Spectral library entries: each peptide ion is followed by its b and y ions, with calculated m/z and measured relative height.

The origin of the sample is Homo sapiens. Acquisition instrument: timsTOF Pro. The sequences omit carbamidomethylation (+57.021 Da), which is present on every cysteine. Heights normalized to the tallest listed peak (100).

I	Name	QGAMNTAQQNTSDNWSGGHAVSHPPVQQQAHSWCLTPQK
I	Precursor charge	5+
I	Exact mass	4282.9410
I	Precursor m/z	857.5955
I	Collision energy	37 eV
Mz=257.124, h=72, annotation=b3; Mz=372.224, h=49, annotation=y3; Mz=388.165, h=69, annotation=b4; Mz=473.272, h=100, annotation=y4;
Mz=502.208, h=78, annotation=b5; Mz=586.356, h=86, annotation=y5; Mz=603.255, h=90, annotation=b6; Mz=674.293, h=32, annotation=b7;
Mz=746.387, h=60, annotation=y6; Mz=802.351, h=70, annotation=b8; Mz=904.449, h=97, annotation=y15++; Mz=930.410, h=46, annotation=b9;
Mz=952.975, h=66, annotation=y16++; Mz=1044.453, h=59, annotation=b10; Mz=1065.021, h=76, annotation=y18++; Mz=1190.510, h=69, annotation=b23++;
Mz=1275.625, h=83, annotation=y23++; Mz=1347.559, h=48, annotation=b13
$$$$

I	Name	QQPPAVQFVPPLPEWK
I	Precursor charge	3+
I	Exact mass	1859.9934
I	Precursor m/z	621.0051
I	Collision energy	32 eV
Mz=257.124, h=56, annotation=b2; Mz=333.192, h=44, annotation=y2; Mz=433.742, h=71, annotation=y7++; Mz=462.235, h=63, annotation=y3;
Mz=522.267, h=83, annotation=b5; Mz=559.287, h=80, annotation=y4; Mz=621.336, h=56, annotation=b6; Mz=672.372, h=83, annotation=y5;
Mz=749.394, h=71, annotation=b7; Mz=754.419, h=7, annotation=y13++; Mz=769.424, h=49, annotation=y6; Mz=802.945, h=100, annotation=y14++;
Mz=866.477, h=88, annotation=y7; Mz=866.975, h=18, annotation=y15++; Mz=896.462, h=80, annotation=b8; Mz=965.545, h=52, annotation=y8
$$$$

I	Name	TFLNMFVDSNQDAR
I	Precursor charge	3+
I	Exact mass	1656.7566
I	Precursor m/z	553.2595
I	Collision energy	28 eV
Mz=246.156, h=17, annotation=y2; Mz=249.123, h=100, annotation=b2; Mz=302.146, h=85, annotation=y5++; Mz=362.207, h=24, annotation=b3;
Mz=476.250, h=75, annotation=b4; Mz=489.242, h=26, annotation=y4; Mz=603.284, h=16, annotation=y5; Mz=607.291, h=75, annotation=b5;
Mz=690.317, h=53, annotation=y6; Mz=754.359, h=40, annotation=b6; Mz=805.344, h=78, annotation=y7; Mz=853.428, h=51, annotation=b7;
Mz=904.412, h=49, annotation=y8; Mz=1051.480, h=56, annotation=y9
$$$$

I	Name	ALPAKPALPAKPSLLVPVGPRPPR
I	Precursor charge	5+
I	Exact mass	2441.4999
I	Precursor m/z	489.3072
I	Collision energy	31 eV
Mz=282.181, h=36, annotation=b3; Mz=369.224, h=60, annotation=y3; Mz=438.264, h=82, annotation=y8++; Mz=487.798, h=57, annotation=y9++;
Mz=578.366, h=57, annotation=b6; Mz=644.398, h=50, annotation=y12++; Mz=649.403, h=83, annotation=b7; Mz=679.400, h=7, annotation=y6;
Mz=692.925, h=49, annotation=y13++; Mz=778.468, h=44, annotation=y7; Mz=841.017, h=50, annotation=y16++; Mz=875.521, h=100, annotation=y8;
Mz=1045.652, h=29, annotation=y20++; Mz=1087.673, h=19, annotation=y10
$$$$

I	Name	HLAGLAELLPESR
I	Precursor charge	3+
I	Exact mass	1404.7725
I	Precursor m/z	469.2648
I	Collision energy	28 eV
Mz=262.151, h=80, annotation=y2; Mz=322.187, h=67, annotation=b3; Mz=488.246, h=100, annotation=y4; Mz=492.293, h=93, annotation=b5;
Mz=563.330, h=92, annotation=b6; Mz=601.330, h=23, annotation=y5; Mz=692.373, h=42, annotation=b7
$$$$

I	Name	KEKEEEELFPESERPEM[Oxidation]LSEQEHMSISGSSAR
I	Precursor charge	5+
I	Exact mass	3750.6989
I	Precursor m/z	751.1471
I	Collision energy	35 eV
Mz=451.709, h=90, annotation=b7++; Mz=477.242, h=40, annotation=y5; Mz=508.251, h=77, annotation=b8++; Mz=564.274, h=35, annotation=y6;
Mz=581.785, h=58, annotation=b9++; Mz=644.325, h=47, annotation=b5; Mz=645.299, h=100, annotation=y12++; Mz=677.358, h=54, annotation=y7;
Mz=753.336, h=66, annotation=y14++; Mz=764.390, h=23, annotation=y8; Mz=773.368, h=26, annotation=b6; Mz=902.410, h=55, annotation=b7;
Mz=1015.494, h=25, annotation=b8
$$$$

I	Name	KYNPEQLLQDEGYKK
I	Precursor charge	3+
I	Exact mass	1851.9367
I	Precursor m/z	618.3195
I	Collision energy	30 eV
Mz=316.656, h=100, annotation=b5++; Mz=437.227, h=46, annotation=b7++; Mz=624.335, h=26, annotation=y5; Mz=760.362, h=37, annotation=b6;
Mz=867.421, h=34, annotation=y7; Mz=873.446, h=23, annotation=b7; Mz=986.531, h=45, annotation=b8
$$$$

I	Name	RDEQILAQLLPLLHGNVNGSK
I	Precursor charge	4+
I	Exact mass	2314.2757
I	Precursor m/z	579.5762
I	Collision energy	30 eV
Mz=272.135, h=49, annotation=b2; Mz=291.166, h=57, annotation=y3; Mz=321.664, h=89, annotation=b5++; Mz=401.178, h=44, annotation=b3;
Mz=405.209, h=48, annotation=y4; Mz=406.704, h=84, annotation=y8++; Mz=413.725, h=87, annotation=b7++; Mz=519.788, h=60, annotation=y10++;
Mz=529.237, h=55, annotation=b4; Mz=534.296, h=100, annotation=b9++; Mz=568.315, h=60, annotation=y11++; Mz=618.321, h=33, annotation=y6;
Mz=624.857, h=71, annotation=y12++; Mz=642.321, h=65, annotation=b5; Mz=675.342, h=40, annotation=y7; Mz=681.399, h=43, annotation=y13++;
Mz=745.428, h=44, annotation=y14++; Mz=755.405, h=56, annotation=b6; Mz=780.946, h=77, annotation=y15++; Mz=812.401, h=45, annotation=y8;
Mz=826.442, h=34, annotation=b7; Mz=837.489, h=43, annotation=y16++; Mz=925.485, h=28, annotation=y9; Mz=954.500, h=31, annotation=b8;
Mz=1067.584, h=28, annotation=b9; Mz=1135.622, h=58, annotation=y11
$$$$

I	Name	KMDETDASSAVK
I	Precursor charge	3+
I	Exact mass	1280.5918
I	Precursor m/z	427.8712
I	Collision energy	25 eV
Mz=246.181, h=96, annotation=y2; Mz=317.218, h=100, annotation=y3; Mz=375.170, h=57, annotation=b3; Mz=404.250, h=29, annotation=y4;
Mz=491.282, h=40, annotation=y5; Mz=504.212, h=51, annotation=b4; Mz=562.320, h=29, annotation=y6; Mz=605.260, h=16, annotation=b5;
Mz=677.346, h=53, annotation=y7; Mz=720.287, h=43, annotation=b6
$$$$